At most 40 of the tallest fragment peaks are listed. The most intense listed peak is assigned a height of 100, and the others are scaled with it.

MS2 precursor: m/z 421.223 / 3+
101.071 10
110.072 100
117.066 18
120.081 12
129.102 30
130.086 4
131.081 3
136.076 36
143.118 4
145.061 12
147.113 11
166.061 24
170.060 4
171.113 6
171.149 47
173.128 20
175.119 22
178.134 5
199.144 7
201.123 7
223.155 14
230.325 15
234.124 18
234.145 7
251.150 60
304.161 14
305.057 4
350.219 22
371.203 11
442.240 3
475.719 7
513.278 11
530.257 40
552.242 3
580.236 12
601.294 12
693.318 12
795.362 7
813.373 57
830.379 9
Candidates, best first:
* VVLHPDTEHSK | confident
Mods: none; Theoretical neutral mass: 1260.6463 Da; Intensity explained: 47%; Cleavages seen: 7 of 10; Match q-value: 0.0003; Species: Mus musculus; Order not shown by the fragments: P5-D6, T7-E8
Peak annotations: 147.113 [y1], 234.145 [y2], 371.203 [y3], 601.294 [y5], 813.373 [y7], 475.719 [y8^2], 199.144 [b2], 129.102 [y1-H2O], 130.086 [y1-NH3], 795.362 [y7-H2O], 171.149 [a2], 350.219 [int. VLH], 580.236 [int. PDTEH], 110.072 [imm(H)]

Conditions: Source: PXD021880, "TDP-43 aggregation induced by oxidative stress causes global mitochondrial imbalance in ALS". Organism(s): Mus musculus. Enzyme used for proteolysis: trypsin. Instrument | Q Exactive HF. Fragments with a clear isotope pattern were recalculated as singly charged ions.